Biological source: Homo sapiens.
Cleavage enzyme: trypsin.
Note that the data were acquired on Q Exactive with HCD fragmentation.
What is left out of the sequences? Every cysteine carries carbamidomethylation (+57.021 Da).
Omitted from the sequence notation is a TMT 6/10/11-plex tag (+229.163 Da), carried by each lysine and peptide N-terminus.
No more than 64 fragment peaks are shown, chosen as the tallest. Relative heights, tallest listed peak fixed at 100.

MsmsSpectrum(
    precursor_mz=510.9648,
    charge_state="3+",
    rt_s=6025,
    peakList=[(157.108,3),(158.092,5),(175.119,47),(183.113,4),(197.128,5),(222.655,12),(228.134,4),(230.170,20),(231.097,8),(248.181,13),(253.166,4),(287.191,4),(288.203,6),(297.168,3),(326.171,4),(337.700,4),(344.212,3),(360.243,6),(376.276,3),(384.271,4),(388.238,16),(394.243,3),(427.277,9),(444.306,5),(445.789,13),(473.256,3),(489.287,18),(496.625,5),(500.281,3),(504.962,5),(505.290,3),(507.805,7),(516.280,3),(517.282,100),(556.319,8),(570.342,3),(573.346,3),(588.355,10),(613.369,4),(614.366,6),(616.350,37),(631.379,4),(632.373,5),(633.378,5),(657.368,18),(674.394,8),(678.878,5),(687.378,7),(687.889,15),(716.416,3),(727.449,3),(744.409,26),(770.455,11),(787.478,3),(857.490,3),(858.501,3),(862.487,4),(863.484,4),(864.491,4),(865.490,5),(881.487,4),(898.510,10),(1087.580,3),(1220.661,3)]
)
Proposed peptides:
* GTEVQLTELRR 0.99
PTMs: only the fixed ones
Calculated monoisotopic mass: 1529.8728 Da
Explained intensity: 73%
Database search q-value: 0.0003
Organism: Homo sapiens
Peak annotations: y1-H2O+ (157.11), y1-NH3+ (158.09), y1+ (175.12), y3++ (222.66), int. VQ (228.13), tag ion (230.17), int. TE (231.10), b1+ (287.19), y5++ (337.70), a2+ (360.24), b2+ (388.24), y6++ (394.24), y3-NH3+ (427.28), y3+ (444.31), a3+ (489.29), int. TELR (500.28), p-H2O+++ (504.96), p-NH3+++ (505.29), y8++ (507.81), b3+ (517.28), y4-NH3+ (556.32), y4+ (573.35), a4+ (588.36), b4+ (616.35), y5-NH3+ (657.37), y5+ (674.39), a5+ (716.42), b5+ (744.41), y6-NH3+ (770.46), y6+ (787.48), b6+ (857.49), y7-NH3+ (898.51), b8+ (1087.58)